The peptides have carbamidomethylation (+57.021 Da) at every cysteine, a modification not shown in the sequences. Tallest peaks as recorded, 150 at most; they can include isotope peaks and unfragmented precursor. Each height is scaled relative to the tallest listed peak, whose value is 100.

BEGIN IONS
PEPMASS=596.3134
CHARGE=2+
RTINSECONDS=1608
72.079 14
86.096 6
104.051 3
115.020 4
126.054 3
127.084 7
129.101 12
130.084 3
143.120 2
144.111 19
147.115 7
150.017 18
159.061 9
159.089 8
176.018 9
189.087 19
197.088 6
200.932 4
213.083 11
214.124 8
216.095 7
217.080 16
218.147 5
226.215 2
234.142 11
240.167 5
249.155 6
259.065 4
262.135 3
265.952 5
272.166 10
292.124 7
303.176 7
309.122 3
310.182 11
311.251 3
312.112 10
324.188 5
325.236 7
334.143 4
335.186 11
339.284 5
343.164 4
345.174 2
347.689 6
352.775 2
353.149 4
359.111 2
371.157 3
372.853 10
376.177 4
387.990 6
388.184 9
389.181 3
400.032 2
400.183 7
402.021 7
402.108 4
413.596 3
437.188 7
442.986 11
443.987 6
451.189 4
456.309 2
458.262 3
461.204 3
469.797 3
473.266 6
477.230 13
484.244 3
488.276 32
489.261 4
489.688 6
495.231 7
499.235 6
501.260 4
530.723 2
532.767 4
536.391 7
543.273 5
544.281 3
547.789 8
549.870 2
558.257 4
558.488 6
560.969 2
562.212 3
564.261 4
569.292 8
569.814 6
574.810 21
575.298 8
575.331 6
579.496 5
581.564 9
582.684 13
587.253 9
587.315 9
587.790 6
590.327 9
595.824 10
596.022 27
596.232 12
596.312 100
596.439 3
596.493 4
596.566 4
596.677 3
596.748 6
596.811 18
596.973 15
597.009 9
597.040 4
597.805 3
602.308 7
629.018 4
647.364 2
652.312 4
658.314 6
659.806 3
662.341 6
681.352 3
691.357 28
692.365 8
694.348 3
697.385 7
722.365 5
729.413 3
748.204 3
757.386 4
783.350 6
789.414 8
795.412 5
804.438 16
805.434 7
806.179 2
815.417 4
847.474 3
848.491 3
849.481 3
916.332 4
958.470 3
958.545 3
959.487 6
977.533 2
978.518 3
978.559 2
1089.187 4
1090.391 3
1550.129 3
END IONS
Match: SEK[Carbamyl]ITITNDK
Probability correct: 0.90
Formula: C49H86N14O20 | Mass error: -1.7 ppm | Intensity explained: 30% | Backbone bonds with an ion: 8 of 9 | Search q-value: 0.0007 | Source protein: Luminal-binding protein 5 (L484_007819, W9RWI9) | Position in protein: 530-539
Fragment ions:
- immonium L/I, 86.096
- y1-H2O, 129.101
- y1-NH3, 130.084
- y1, 147.115
- a2, 189.087
- b2, 217.080
- y2, 262.135
- b3-NH3, 371.157
- y3, 376.177
- b3, 388.184
- a4, 473.266
- y4, 477.230
- b4-NH3, 484.244
- y8 2+, 488.276
- b4, 501.260
- prec-H2O 2+, 587.315
- prec-NH3 2+, 587.790
- prec 2+, 596.312
- b5, 602.308
- y6, 691.357
- y6 isotope, 692.365
- b6-H2O, 697.385
- y7, 804.438
- y7 isotope, 805.434

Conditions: The material is from Morus alba. Sample conditions: material: suspension culture cells; extract: total protein, phenol extraction, tryptic digest. enzyme=trypsin. Which instrument and fragmentation? 6550 iFunnel Q-TOF LC/MS and CID.